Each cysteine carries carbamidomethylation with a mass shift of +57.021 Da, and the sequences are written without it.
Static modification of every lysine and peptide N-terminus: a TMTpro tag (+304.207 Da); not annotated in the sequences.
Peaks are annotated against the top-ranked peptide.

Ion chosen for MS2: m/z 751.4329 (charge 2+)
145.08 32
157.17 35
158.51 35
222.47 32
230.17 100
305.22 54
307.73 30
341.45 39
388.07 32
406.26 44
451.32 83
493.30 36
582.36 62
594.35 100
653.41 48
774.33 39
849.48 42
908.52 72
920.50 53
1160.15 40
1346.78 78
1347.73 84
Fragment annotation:
y1: 451.32
y2: 582.36
y3: 653.41
y6: 908.52
b1: 406.26
b2: 493.30
b3: 594.35
b7: 920.50
cleaved tag: 305.22
Candidate peptides:
1. TSTPSAAMK - confident
Modified residues: only the fixed ones
Molecular formula: C52[13C]14H114N12[15N]4O20S
Mass error: +3.0 ppm
Protein match: StAR-related lipid transfer protein 5 (Stard5, Q9EPQ7)
Protein positions: 101-109
Precursor neutral mass: 1500.851 Da
Order not shown by the fragments: P4-A6

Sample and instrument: Material from Mus musculus was analysed. Conditions of this sample: material: medial prefrontal cortex. Cleavage enzyme: trypsin. Instrument for these spectra: Orbitrap Fusion Lumos.